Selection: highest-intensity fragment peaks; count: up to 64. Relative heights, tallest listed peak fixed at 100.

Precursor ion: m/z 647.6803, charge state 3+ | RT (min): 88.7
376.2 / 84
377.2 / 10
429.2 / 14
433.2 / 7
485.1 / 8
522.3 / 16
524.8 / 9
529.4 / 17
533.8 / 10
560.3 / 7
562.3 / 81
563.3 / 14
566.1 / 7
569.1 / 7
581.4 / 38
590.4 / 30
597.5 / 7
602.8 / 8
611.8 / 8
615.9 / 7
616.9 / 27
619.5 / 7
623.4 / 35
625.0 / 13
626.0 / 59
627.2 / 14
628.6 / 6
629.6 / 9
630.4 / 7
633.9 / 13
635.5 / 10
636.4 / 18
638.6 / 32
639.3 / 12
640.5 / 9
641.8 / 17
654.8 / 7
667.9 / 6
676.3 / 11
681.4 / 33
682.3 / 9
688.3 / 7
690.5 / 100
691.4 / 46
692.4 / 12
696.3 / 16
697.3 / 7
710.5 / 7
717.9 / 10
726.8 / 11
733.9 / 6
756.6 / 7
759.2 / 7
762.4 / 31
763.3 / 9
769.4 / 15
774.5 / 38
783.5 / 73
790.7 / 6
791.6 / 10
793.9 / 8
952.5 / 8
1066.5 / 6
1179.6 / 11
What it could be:
1. LIDAGHSEAATIAEWK[TMT6plex] - 80%
Precursor neutral mass: 1940.019 Da
What each peak is: b14^2+ (690.5), y1 (376.2), y2 (562.3), b15^2+ (783.5), b13^2+ (626.0), b15-H2O^2+ (774.5), b12-H2O^2+ (581.4), b14-H2O^2+ (681.4), y4 (762.4), b12^2+ (590.4), b13-H2O^2+ (616.9), precursor-H2O^3+ (641.8), y2 M+1 (563.3), b7-H2O (676.3), b12 (1179.6), b11^2+ (533.8), y1 M+1 (377.2), b11-H2O^2+ or y7^2+ (524.8), y4 M+1 (763.3), y10^2+ (667.9), b11 (1066.5)

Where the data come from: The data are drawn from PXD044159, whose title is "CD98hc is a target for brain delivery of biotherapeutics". The sample is from Homo sapiens. Digestion: trypsin. Instrument: Orbitrap Fusion (fragmentation by CID). MS2 resolution: low (0.5 m/z tolerance).